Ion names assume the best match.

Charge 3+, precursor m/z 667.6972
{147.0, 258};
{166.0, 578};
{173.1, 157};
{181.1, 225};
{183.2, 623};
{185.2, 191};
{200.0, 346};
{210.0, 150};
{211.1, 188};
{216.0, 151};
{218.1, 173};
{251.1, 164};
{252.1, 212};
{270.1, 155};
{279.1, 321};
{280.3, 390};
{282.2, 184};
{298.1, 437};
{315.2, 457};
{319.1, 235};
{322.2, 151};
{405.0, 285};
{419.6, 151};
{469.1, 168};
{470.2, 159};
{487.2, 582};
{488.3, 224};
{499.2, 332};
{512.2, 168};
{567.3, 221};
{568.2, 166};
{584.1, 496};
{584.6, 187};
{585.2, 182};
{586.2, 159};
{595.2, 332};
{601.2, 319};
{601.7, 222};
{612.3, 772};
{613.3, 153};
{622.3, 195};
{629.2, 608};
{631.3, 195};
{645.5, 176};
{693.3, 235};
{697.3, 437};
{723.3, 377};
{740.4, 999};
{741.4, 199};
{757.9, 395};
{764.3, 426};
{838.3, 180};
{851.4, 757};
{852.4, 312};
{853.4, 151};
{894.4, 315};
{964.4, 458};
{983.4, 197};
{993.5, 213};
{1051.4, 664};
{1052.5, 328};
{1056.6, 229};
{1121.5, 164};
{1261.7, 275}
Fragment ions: 740.4 (b6); 612.3 (b5); 851.4 (y8); 1051.4 (y10); 487.2 (y5); 964.4 (y9); 315.2 (b2); 298.1 (b2-NH3); 764.3 (y7); 757.9 (b13(2+)); 200.0 (b1); 499.2 (b4); 595.2 (b5-NH3 or b16(3+)); 1052.5 (y10 13C); 601.2 (y6); 852.4 (y8 13C); 1261.7 (y12); 147.0 (y1); 319.1 (y3); 488.3 (y5 13C); 567.3 (b10-NH3(2+) or b10-H2O(2+)); 741.4 (b6 13C); 622.3 (y12-H2O(2+)); 631.3 (y12(2+)); 218.1 (y2); 613.3 (b5 13C)
Rank 1: [Carbamyl]-RDPSLKPLSISYNPATAK
Estimated probability: 0.80
Other possibilities: none close

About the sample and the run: Protein cleavage by trypsin. Fragmentation | HCD. Low-resolution MS/MS; allow 0.5 m/z on fragment masses.